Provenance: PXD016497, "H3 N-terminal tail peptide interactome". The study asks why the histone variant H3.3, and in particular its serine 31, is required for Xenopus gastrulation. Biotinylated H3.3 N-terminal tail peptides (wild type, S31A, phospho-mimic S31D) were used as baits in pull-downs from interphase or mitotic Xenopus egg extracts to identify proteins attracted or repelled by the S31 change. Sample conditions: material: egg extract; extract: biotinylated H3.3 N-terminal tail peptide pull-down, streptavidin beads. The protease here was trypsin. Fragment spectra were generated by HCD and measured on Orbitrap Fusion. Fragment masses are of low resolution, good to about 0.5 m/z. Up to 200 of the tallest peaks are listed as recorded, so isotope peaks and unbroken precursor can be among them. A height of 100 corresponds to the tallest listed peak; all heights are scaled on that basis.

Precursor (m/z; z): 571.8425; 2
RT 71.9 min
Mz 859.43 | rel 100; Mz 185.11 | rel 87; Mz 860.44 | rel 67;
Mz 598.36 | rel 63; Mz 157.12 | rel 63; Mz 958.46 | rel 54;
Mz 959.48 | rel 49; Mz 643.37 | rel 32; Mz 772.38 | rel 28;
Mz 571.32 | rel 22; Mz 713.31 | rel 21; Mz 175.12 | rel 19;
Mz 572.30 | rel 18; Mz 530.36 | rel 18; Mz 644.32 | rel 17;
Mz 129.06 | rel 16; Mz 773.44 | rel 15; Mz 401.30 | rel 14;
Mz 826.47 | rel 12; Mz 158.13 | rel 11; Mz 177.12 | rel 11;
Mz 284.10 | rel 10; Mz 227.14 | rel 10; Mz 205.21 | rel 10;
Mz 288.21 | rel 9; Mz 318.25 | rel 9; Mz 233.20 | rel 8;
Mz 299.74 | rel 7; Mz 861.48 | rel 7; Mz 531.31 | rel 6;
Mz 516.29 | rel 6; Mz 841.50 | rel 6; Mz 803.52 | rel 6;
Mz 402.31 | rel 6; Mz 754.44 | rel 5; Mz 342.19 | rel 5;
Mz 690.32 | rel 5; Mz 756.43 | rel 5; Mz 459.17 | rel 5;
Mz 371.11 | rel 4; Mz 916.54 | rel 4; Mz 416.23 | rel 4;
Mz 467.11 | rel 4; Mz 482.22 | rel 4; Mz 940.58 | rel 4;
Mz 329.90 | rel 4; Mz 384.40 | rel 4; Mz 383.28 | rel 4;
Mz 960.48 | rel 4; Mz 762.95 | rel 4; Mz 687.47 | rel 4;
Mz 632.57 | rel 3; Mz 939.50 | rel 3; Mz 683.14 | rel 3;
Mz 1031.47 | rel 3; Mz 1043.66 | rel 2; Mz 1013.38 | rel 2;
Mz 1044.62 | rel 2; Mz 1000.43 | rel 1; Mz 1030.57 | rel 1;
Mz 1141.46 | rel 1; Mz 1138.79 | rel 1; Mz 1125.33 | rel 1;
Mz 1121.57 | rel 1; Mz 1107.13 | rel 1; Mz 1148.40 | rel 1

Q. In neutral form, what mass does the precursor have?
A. Evaluating 2 × (m/z − 1.00728) gives 1141.670 Da.

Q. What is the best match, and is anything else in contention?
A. ALVSELELLR (very high)

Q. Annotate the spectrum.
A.
157.12 → a2
175.12 → y1
185.11 → b2
284.10 → b3
288.21 → y2
371.11 → b4
383.28 → y3-H2O
401.30 → y3
482.22 → b5-H2O
530.36 → y4
531.31 → y4 isotope
643.37 → y5
644.32 → y5 isotope
754.44 → y6-H2O
772.38 → y6
773.44 → y6 isotope
841.50 → y7-H2O
859.43 → y7
860.44 → y7 isotope
958.46 → y8